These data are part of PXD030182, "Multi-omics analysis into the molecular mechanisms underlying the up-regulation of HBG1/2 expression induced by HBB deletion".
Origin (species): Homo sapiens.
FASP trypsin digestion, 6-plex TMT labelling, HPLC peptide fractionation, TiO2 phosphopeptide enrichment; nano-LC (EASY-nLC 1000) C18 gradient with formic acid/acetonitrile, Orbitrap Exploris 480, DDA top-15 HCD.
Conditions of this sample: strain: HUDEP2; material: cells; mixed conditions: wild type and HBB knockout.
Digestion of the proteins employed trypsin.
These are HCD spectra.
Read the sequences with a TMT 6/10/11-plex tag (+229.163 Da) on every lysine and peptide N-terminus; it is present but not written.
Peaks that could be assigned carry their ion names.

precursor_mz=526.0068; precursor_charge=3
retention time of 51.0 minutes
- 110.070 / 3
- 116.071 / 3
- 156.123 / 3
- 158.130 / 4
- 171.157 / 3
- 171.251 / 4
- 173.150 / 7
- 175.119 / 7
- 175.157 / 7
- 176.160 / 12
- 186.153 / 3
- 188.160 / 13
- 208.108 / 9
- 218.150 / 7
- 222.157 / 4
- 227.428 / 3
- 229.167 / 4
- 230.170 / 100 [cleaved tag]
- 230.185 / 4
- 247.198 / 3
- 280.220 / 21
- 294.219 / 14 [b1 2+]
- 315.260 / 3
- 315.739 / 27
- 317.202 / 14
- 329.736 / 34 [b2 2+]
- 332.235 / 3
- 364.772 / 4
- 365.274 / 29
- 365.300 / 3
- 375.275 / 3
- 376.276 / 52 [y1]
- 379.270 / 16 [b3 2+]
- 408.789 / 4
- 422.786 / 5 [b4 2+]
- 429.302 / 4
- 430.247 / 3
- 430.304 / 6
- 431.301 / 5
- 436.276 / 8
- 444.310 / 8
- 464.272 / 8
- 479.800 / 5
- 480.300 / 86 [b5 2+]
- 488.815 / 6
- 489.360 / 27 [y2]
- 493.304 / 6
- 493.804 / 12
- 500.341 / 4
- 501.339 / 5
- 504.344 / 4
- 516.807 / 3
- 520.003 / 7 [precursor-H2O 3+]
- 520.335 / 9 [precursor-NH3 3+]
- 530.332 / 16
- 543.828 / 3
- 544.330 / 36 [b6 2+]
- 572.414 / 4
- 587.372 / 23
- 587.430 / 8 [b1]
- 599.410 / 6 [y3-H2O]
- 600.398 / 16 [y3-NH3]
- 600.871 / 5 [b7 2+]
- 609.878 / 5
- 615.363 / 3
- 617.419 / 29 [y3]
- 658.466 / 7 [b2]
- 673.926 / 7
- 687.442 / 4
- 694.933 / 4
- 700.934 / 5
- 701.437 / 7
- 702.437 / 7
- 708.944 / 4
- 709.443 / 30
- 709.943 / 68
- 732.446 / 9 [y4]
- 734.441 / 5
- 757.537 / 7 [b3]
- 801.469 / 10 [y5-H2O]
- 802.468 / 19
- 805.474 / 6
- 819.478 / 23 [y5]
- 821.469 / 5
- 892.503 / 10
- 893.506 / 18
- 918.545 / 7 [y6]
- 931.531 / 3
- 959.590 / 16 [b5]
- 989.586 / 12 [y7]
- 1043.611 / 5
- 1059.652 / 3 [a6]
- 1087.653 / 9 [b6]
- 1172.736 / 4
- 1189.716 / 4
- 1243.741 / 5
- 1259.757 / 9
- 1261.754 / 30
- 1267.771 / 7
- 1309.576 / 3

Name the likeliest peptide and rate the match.
1) KAVSDQLK	0.99

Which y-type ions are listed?
y1, y2, y3, y4, y5, y6 and y7.

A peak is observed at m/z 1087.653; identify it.
m/z 1087.653 represents b6, namely the first 6 residues (KAVSDQ), charge 1+.